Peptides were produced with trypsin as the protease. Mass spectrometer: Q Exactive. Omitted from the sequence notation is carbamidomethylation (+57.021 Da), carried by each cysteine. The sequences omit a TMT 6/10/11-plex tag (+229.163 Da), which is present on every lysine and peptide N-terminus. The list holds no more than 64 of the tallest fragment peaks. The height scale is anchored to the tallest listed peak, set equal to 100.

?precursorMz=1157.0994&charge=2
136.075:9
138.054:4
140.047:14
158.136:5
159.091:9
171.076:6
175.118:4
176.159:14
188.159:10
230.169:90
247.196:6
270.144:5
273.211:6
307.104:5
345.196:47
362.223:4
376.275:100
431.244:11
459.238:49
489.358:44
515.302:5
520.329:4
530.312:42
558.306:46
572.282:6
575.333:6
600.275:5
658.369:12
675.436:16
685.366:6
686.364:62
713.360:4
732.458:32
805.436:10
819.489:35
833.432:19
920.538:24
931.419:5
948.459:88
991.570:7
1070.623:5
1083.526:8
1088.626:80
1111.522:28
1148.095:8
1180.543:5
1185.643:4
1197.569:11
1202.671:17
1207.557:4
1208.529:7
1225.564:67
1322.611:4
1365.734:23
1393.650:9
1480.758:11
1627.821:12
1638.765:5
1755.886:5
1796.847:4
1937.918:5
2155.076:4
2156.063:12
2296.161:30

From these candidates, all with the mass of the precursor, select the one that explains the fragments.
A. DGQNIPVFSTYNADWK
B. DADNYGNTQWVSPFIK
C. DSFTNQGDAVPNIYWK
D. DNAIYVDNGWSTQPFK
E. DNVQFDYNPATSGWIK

The peptide is DNVQFDYNPATSGWIK (E). The b and y ion matches total 3 for A, 5 for B, 3 for C, 4 for D and 25 for E.

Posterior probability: 0.99
Identified fragments: 376.275 y1+ | 489.358 y2+ | 675.436 y3+ | 732.458 y4+ | 819.489 y5+ | 920.538 y6+ | 991.570 y7+ | 1088.626 y8+ | 1202.671 y9+ | 1365.734 y10+ | 1480.758 y11+ | 1627.821 y12+ | 1755.886 y13+ | 345.196 b1+ | 459.238 b2+ | 558.306 b3+ | 686.364 b4+ | 833.432 b5+ | 948.459 b6+ | 1111.522 b7+ | 1225.564 b8+ | 1322.611 b9+ | 1393.650 b10+ | 1638.765 b13+ | 1937.918 b15+ | 1070.623 y8-H2O+ | 1185.643 y9-NH3+ | 1207.557 b8-H2O+ | 1208.529 b8-NH3+ | 431.244 a2+ | 530.312 a3+ | 658.369 a4+ | 805.436 a5+ | 1083.526 a7+ | 1197.569 a8+ | 1148.095 precursor-H2O++ | 270.144 internal PAT | 600.275 internal PATSGW | 136.075 immonium Y | 159.091 immonium W | 230.169 whole tag